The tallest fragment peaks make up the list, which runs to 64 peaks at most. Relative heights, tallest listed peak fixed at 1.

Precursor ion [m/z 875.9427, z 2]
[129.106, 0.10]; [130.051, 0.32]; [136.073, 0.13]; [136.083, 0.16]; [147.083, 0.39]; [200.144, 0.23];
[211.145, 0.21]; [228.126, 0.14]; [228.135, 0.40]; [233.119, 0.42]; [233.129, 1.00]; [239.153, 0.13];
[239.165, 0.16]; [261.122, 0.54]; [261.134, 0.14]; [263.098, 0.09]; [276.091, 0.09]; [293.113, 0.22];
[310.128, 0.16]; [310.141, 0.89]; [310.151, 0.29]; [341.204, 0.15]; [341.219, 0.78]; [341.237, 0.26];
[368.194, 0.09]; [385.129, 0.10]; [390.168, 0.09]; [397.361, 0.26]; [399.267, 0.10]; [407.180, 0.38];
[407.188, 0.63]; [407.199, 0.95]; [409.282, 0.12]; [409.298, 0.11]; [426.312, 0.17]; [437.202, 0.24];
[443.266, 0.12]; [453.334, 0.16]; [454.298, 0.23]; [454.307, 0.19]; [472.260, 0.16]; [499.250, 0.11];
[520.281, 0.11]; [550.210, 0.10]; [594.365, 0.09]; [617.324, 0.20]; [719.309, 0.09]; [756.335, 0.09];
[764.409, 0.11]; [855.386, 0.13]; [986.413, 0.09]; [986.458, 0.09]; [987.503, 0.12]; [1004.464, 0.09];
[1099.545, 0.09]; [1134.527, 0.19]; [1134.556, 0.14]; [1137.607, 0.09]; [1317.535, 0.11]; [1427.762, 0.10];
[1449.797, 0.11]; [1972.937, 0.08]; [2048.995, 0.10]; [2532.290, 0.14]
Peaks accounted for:
310.14	y2
407.19	y3
520.28	y4
617.32	y5
764.41	y6
341.22	b3
454.30	b4
1134.56	b10
130.05	y1-NH3
293.11	y2-NH3
390.17	y3-NH3
426.31	a4
472.26	int(INIM)
136.07	immonium Y
Matches: {"IINIMSAEDFPLPYQ": "98%"}
Chemical formula: C81H123N17O24S
Calculated mass: 1749.8648 Da
Error: +3.5 ppm
From protein: Epsilon-sarcoglycan (SGCE, O43556)

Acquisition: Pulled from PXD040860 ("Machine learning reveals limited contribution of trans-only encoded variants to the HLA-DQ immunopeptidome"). Taxon: Homo sapiens. Sample conditions: run type: fraction series; strain: IHW09063; material: HLA-homozygous B lymphoblastoid cells; medium: RPMI with 15% fetal bovine serum and sodium pyruvate; extract: HLA-DQ-bound peptides (SPVL3 antibody affinity eluate); fraction: RP-HPLC fraction 26. No enzymatic digestion preceded the measurement of these peptides. Measured on TripleTOF 5600.